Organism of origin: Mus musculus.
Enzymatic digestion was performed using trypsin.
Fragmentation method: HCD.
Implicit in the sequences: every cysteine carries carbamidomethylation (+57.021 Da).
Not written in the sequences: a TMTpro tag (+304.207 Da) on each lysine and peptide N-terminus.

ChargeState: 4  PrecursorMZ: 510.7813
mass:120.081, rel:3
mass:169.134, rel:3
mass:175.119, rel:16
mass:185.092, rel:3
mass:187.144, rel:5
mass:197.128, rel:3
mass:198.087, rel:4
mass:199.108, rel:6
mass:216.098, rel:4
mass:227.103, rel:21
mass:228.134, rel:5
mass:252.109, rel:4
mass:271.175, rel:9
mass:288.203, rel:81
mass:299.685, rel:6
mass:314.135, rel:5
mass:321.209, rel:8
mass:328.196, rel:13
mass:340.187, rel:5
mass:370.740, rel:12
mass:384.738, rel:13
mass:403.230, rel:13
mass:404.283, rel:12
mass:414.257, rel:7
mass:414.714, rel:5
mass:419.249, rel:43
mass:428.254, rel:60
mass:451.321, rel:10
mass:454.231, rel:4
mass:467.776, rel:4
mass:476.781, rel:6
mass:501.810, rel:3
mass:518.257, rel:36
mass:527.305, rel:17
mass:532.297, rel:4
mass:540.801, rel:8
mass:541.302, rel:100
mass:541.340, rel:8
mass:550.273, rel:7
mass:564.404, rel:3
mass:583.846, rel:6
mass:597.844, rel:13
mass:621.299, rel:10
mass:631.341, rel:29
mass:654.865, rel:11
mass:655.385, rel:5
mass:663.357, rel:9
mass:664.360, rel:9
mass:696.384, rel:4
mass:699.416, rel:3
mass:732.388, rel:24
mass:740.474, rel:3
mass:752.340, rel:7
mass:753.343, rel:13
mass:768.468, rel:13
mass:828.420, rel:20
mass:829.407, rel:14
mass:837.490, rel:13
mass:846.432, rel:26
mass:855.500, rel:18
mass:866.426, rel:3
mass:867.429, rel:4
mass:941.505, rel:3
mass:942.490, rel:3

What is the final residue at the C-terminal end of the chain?
Arginine, symbol R.

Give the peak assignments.
175.119 -> y1 | 288.203 -> y2 | 403.230 -> y3 | 518.257 -> y4 | 631.341 -> y5 | 732.388 -> y6 | 846.432 -> y7 | 404.283 -> b1 | 541.340 -> b2 | 271.175 -> b2²⁺ | 299.685 -> b3²⁺ | 655.385 -> b4 | 328.196 -> b4²⁺ | 768.468 -> b5 | 384.738 -> b5²⁺ | 855.500 -> b6 | 428.254 -> b6²⁺ | 476.781 -> b7²⁺ | 541.302 -> b8²⁺ | 597.844 -> b9²⁺ | 654.865 -> b10²⁺ | 828.420 -> y7-H2O | 829.407 -> y7-NH3 | 414.714 -> y7-H2O²⁺ | 941.505 -> y8-H2O | 942.490 -> y8-NH3 | 837.490 -> b6-H2O | 419.249 -> b6-H2O²⁺ | 467.776 -> b7-H2O²⁺ | 532.297 -> b8-H2O²⁺ | 696.384 -> b11-H2O²⁺ | 740.474 -> a5 | 185.092 -> internal SP | 198.087 -> internal NT-H2O | 199.108 -> internal PE-CO | 216.098 -> internal NT | 227.103 -> internal PE | 228.134 -> internal IN | 252.109 -> internal HGG | 314.135 -> internal SPE | 340.187 -> internal PEI | 454.231 -> internal PEIN

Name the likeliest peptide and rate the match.
VHGGLSPEINTLDDIR - 0.99

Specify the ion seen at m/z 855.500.
m/z 855.500, ion b6, the first 6 residues (VHGGLS), charge 1+.

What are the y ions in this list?
y1, y2, y3, y4, y5, y6 and y7.